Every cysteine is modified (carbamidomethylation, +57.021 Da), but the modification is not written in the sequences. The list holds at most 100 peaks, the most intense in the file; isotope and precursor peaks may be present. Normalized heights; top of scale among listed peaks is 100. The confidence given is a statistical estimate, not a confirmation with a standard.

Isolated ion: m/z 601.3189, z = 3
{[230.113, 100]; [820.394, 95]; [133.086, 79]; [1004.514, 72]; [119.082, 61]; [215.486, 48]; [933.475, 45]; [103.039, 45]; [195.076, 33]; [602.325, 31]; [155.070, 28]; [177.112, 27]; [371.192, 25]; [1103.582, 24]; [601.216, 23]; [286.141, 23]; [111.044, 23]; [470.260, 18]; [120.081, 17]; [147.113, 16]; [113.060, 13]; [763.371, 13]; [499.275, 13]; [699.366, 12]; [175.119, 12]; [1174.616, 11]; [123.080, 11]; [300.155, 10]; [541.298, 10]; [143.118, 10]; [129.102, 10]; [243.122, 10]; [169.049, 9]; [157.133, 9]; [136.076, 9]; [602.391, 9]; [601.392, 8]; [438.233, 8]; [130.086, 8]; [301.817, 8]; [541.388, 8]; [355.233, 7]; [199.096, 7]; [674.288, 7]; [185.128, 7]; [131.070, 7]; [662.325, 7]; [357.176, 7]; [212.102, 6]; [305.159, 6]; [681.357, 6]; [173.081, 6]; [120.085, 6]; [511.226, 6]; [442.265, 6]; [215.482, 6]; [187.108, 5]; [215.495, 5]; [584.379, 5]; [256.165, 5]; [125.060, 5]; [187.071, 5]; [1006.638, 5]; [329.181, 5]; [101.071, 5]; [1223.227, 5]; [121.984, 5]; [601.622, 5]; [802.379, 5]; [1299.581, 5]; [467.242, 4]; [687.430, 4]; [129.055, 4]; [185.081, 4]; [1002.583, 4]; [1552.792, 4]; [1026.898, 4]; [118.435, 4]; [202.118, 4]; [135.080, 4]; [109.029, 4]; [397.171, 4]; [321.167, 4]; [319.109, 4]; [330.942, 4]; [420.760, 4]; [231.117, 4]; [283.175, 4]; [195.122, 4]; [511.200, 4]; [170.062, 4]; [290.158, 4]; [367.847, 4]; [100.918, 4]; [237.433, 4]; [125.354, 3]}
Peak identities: 147.11 = y1 +K | 438.23 = y4 +GAY | 662.33 = y6 +SH | 763.37 = y7 +T | 820.39 = y8 +G | 933.48 = y9 +I | 467.24 = y9^2 | 1004.51 = y10 +A | 1103.58 = y11 +V | 1174.62 = y12 +A | 230.11 = b2 +TQ | 329.18 = b3 +V | 699.37 = b7 | 129.10 = y1-H2O | 130.09 = y1-NH3 | 802.38 = y8-H2O | 212.10 = b2-H2O | 681.36 = b7-H2O | 202.12 = a2 | 256.17 = int. ALA | 286.14 = int. VDA | 300.16 = int. DAL | 355.23 = int. ALAV | 371.19 = int. DALA | 101.07 = imm Q | 136.08 = imm Y | 231.12 = b2 M+1
Putative IDs:
1. TQVDALAVAIGTSHGAYK - very high
Precursor error: -1.2 ppm
Matched intensity: 41%
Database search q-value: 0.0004
Precursor neutral mass: 1800.935 Da

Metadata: Sample from Synechocystis sp. PCC 6803. Conditions of this sample: strain: PCC 6803; material: cells; genotype: wild type with plasmid pVZ322S expressing Chr1_116115-3xFLAG; treatment: bait: Chr1_116115-3xFLAG; time: 24 h after rhamnose induction; medium: CD medium (high-density cultivation); extract: anti-FLAG co-immunoprecipitation eluate. Protein digestion was performed with trypsin. Instrument: Q Exactive HF. Note that fragments of known charge are reported as if singly charged.